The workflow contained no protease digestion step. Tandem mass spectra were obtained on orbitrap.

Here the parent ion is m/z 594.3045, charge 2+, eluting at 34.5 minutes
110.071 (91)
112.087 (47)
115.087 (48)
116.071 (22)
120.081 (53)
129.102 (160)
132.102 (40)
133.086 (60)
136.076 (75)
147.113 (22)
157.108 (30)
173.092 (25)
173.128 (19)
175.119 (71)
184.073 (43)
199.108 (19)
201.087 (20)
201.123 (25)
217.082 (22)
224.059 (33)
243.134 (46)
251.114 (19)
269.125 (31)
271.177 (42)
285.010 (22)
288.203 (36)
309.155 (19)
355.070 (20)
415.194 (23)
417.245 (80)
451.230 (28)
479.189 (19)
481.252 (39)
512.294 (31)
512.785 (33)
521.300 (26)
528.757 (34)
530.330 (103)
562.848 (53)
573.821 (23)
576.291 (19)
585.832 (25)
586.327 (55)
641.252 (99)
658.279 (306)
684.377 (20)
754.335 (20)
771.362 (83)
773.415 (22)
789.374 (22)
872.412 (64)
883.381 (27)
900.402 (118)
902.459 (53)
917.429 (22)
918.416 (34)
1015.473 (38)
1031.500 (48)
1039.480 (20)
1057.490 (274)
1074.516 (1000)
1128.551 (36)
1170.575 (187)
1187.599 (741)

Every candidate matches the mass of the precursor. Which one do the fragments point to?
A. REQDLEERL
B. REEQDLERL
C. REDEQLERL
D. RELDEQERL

Option: B; peptide: REEQDLERL. b and y ions matched: 8 for A, 12 for B, 10 for C and 9 for D.

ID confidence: confident
Peak assignments: 1187.60 (precursor), 658.28 (b5), 900.40 (b7), 530.33 (y4), 641.25 (b5-NH3), 771.36 (b6), 417.25 (y3), 872.41 (a7), 902.46 (y7), 1031.50 (y8), 112.09 (imm(R-NH3)), 271.18 (y2-NH3), 132.10 (y1), 288.20 (y2), 528.76 (b8++), 269.13 (b2-NH3), 883.38 (b7-NH3), 415.19 (b3), 773.42 (y6), 754.34 (b6-NH3), 1039.48 (b8-NH3)